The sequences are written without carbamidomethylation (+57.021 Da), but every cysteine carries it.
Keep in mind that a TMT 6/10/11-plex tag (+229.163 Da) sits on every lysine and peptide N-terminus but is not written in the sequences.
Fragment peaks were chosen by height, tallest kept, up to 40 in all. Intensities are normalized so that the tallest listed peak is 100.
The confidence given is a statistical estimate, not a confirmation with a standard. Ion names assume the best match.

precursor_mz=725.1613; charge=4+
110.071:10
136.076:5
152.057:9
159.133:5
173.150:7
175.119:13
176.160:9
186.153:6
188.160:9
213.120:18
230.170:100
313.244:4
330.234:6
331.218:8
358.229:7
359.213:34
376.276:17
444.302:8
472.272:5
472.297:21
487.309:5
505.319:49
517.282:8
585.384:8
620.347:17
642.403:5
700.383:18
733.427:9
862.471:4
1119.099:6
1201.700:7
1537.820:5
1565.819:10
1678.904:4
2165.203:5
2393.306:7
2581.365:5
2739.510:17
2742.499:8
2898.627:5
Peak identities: 136.076 is imm. Y; 230.170 is whole tag; 330.234 is a1; 358.229 is b1; 376.276 is y1; 472.272 is b2; 487.309 is y2-H2O; 505.319 is y2; 620.347 is y3; 700.383 is b4; 733.427 is y4; 862.471 is y5; 1537.820 is a9; 1565.819 is b9; 1678.904 is b10; 2165.203 is b12; 2393.306 is b14
Call: QNLDKCYGQIKELN(deam)EK (confidence 0.99)
Mods: deamidation on N14 | Molecular formula: C116[13C]16H217N27[15N]4O38S | Calculated monoisotopic mass: 2896.6140 Da | Intensity explained: 54% | Measured neutral mass: 2896.616 Da

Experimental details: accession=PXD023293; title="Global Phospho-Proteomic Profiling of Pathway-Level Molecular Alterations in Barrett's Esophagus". Biological source: Homo sapiens. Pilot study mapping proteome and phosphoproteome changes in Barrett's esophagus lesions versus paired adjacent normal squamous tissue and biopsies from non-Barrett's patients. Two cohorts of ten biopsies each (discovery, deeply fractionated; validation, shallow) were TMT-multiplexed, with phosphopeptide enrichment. Conditions of this sample: material: esophageal biopsy; multiplexed: Barrett's esophagus, paired adjacent normal and non-Barrett's control biopsies. Cleaved with trypsin. For these measurements the instrument was Q Exactive HF-X. The software merged each recognised isotope cluster into one peak at charge 1.